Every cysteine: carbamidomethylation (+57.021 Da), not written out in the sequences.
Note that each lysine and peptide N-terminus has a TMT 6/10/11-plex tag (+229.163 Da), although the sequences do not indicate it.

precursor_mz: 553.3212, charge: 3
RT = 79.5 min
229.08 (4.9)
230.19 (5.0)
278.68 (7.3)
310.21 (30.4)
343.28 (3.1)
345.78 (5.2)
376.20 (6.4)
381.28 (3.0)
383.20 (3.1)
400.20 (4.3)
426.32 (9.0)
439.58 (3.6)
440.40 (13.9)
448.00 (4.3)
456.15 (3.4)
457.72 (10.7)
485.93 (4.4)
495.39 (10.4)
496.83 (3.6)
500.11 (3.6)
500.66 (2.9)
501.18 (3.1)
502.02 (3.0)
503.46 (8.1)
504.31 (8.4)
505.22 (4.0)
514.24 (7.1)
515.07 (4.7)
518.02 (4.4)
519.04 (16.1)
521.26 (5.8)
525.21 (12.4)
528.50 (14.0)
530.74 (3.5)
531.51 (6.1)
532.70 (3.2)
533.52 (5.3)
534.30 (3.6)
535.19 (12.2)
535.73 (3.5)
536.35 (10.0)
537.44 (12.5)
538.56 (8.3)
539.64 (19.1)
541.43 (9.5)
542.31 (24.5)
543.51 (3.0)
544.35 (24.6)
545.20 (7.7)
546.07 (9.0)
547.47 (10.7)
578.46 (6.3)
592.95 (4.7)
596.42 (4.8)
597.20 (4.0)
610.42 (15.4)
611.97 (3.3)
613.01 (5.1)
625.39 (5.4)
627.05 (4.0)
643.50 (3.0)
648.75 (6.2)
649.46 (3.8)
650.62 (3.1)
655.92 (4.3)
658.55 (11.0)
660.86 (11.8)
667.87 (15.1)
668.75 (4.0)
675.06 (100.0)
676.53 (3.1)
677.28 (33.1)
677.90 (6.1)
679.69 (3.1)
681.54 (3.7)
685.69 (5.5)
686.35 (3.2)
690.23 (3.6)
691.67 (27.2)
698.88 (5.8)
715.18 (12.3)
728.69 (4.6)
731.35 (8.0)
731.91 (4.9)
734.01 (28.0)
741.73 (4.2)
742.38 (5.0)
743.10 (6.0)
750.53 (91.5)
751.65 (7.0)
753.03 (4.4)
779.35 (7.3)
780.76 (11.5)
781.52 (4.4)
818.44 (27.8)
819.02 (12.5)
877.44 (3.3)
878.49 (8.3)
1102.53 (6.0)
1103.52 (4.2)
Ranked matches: no peptide assigned

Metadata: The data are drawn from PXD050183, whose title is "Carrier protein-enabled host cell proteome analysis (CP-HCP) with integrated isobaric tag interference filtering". Sample origin: Escherichia coli. Sample conditions: strain: DH5-alpha; material: cell lysate digest; medium: LB broth. Peptides were generated by digestion with trypsin. Instrument = Orbitrap Fusion; fragmentation = CID. The fragment scans are low resolution (about ±0.5 m/z).